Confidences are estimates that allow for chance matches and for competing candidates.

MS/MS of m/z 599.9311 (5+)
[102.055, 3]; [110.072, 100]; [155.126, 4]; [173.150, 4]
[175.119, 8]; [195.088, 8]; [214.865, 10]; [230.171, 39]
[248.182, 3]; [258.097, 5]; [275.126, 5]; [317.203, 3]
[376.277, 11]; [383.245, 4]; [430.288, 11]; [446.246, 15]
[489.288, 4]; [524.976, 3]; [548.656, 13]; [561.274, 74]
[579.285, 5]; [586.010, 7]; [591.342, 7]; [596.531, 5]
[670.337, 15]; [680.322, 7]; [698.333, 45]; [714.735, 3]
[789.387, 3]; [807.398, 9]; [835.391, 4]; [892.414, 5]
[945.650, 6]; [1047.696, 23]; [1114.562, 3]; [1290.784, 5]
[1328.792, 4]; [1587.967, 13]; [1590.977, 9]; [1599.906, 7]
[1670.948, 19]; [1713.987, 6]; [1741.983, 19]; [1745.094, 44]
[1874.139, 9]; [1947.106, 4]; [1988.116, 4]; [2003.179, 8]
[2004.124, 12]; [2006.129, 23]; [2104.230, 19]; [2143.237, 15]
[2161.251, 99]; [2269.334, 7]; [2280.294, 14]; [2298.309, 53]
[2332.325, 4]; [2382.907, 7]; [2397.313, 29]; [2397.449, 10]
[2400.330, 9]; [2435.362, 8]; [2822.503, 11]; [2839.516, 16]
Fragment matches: y1 +K(tmt) 376.277, y5 1047.696, y7 +QD 1290.784, y9 +PK(tmt) 1745.094, y10 +E 1874.139, y11 +E 2003.179, y12 +T 2104.230, y13 +G 2161.251, y14 +H 2298.309, y15 +H 2435.362, b2 +(tmt)-TD 446.246, b3 +D 561.274, b4 +H 698.333, b5 +H 835.391, b6 +G 892.414, y13-H2O 2143.237, y14-H2O 2280.294, b4-H2O 680.322, a4 670.337, a5 807.398, precursor-NH3^5+ 596.531, int(HG) 195.088, int(HH) 275.126, immonium E 102.055, immonium H 110.072, intact tag 230.171
Proposed peptide: (tmt)-TDDHHGTEEPK(tmt)QDTNVK(tmt)K(tmt) [0.99]
Modifications: a TMT 6/10/11-plex tag on the N-terminus, a TMT 6/10/11-plex tag on K11, a TMT 6/10/11-plex tag on K17 and a TMT 6/10/11-plex tag on K18
Calculated monoisotopic mass: 2994.6182 Da
Precursor mass error: +0.3 ppm
Share of listed intensity explained: 67%
Backbone bonds with an ion: 11 of 17
Protein match: Zinc finger protein 281 (ZNF281, Q9Y2X9)
Species: Homo sapiens
Observed mass: 2994.619 Da

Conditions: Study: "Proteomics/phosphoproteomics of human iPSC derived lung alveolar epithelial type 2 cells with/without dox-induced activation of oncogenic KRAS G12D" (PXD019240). The specimen is from Homo sapiens. Conditions of this sample: strain: iPSC line with NKX2-1 GFP and SFTPC tdTomato reporters; material: iPSC-derived alveolar epithelial type 2 cells; genotype: doxycycline-inducible KRAS G12D in AAVS1; extract: whole proteome; tmt mix: doxycycline vs vehicle. Peptides were produced with trypsin as the protease. MS instrument: Q Exactive HF-X. Fragments with a clear isotope pattern were recalculated as singly charged ions.